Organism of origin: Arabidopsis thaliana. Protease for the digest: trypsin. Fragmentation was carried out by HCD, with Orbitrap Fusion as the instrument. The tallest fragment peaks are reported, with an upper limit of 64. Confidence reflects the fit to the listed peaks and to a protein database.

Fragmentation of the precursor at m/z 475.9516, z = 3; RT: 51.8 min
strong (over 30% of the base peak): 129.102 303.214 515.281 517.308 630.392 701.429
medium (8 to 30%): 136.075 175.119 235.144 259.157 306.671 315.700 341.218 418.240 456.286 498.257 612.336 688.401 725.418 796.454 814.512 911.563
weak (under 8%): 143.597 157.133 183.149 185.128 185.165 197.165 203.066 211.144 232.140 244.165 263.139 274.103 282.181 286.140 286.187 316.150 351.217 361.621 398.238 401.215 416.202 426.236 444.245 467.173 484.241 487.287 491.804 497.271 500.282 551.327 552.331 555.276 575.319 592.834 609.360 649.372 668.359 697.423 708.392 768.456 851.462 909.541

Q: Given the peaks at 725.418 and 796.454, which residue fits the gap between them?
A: Peak-to-peak difference 71.036; matches alanine (A), residue mass 71.037.

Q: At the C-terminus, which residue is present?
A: R = arginine.

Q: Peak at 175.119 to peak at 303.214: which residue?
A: Delta = 128.095; match: lysine (K) (residue mass 128.095).

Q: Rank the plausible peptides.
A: KLSDAPLAIVDKR 0.99

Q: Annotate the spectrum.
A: y2-NH3^2 143.597, int LA-CO 157.133, y1 175.119, int PL-CO 183.149, int LA 185.128, int SD 203.066, int PL 211.144, y4^2 259.157, int SDA 274.103, int APL 282.181, y2-NH3 286.187, y2 303.214, b6^2 306.671, y5^2 315.700, int LSD 316.150, y6^2 351.217, y3-NH3 401.215, y3 418.240, b4-H2O 426.236, b4 444.245, y8^2 456.286, a5 487.287, y9^2 491.804, b5-H2O 497.271, b5-NH3 498.257, y4-NH3 500.282, b5 515.281, y4 517.308, y11^2 592.834, int PLAIVD 609.360, b6 612.336, y5 630.392, y12^2 649.372, a7 697.423, y6 701.429, b7-NH3 708.392, b7 725.418, a8 768.456, b8 796.454, y7 814.512, b9 909.541, y8 911.563

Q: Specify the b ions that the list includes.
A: b4, b5, b6, b7, b8 and b9.

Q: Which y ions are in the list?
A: y1, y2, y3, y4, y5, y6, y7, y8, y9, y11 and y12.

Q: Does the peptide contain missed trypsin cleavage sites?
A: Missed cleavage count: 2; located after K1 and K12.